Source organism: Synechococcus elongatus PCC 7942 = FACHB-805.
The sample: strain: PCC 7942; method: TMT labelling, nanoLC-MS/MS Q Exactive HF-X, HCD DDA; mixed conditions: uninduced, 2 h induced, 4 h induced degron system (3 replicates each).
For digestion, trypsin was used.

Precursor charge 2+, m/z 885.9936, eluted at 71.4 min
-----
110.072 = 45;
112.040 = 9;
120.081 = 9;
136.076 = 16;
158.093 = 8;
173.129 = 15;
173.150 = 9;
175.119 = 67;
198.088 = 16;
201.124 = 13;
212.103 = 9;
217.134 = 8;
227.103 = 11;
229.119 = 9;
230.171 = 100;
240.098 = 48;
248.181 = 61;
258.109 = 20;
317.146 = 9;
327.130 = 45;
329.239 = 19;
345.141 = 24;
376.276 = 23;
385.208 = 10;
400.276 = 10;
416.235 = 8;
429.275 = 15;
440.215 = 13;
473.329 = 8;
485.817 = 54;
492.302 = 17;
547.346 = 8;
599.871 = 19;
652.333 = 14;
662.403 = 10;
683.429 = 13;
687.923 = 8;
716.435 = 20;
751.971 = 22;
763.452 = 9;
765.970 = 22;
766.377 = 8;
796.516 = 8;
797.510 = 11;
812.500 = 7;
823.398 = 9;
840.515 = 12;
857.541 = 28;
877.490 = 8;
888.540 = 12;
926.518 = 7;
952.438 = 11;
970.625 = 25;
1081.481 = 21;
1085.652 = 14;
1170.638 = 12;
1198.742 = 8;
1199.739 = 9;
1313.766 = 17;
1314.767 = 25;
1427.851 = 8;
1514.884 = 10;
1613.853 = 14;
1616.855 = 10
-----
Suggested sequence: (+42.01)-SQSIDLDIPK(+229.16)LDR
ID confidence: 99%
Other possibilities: nothing close
Calculated mass: 1769.9726 Da
Share of listed intensity explained: 48%
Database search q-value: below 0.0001
Species: Synechococcus elongatus
Residues the ladder does not order: S1-Q2, P9-D12
Interpreted peaks:
-----
110.072 = 45 <none>;
112.040 = 9 <none>;
120.081 = 9 <none>;
136.076 = 16 <none>;
158.093 = 8 <y1-NH3>;
173.129 = 15 <none>;
173.150 = 9 <none>;
175.119 = 67 <y1>;
198.088 = 16 <none>;
201.124 = 13 <none>;
212.103 = 9 <none>;
217.134 = 8 <none>;
227.103 = 11 <none>;
229.119 = 9 <none>;
230.171 = 100 <intact tag>;
240.098 = 48 <b2-H2O>;
248.181 = 61 <none>;
258.109 = 20 <b2>;
317.146 = 9 <a3>;
327.130 = 45 <b3-H2O>;
329.239 = 19 <none>;
345.141 = 24 <b3>;
376.276 = 23 <none>;
385.208 = 10 <none>;
400.276 = 10 <none>;
416.235 = 8 <none>;
429.275 = 15 <none>;
440.215 = 13 <b4-H2O>;
473.329 = 8 <none>;
485.817 = 54 <y6++>;
492.302 = 17 <none>;
547.346 = 8 <none>;
599.871 = 19 <y8++>;
652.333 = 14 <none>;
662.403 = 10 <none>;
683.429 = 13 <internal-DIPK(+229.16)>;
687.923 = 8 <none>;
716.435 = 20 <none>;
751.971 = 22 <none>;
763.452 = 9 <none>;
765.970 = 22 <none>;
766.377 = 8 <none>;
796.516 = 8 <none>;
797.510 = 11 <none>;
812.500 = 7 <none>;
823.398 = 9 <none>;
840.515 = 12 <y5-NH3>;
857.541 = 28 <y5>;
877.490 = 8 <none>;
888.540 = 12 <none>;
926.518 = 7 <none>;
952.438 = 11 <none>;
970.625 = 25 <y6>;
1081.481 = 21 <none>;
1085.652 = 14 <y7>;
1170.638 = 12 <none>;
1198.742 = 8 <y8>;
1199.739 = 9 <y8 isotope>;
1313.766 = 17 <y9>;
1314.767 = 25 <y9 isotope>;
1427.851 = 8 <none>;
1514.884 = 10 <none>;
1613.853 = 14 <none>;
1616.855 = 10 <none>
-----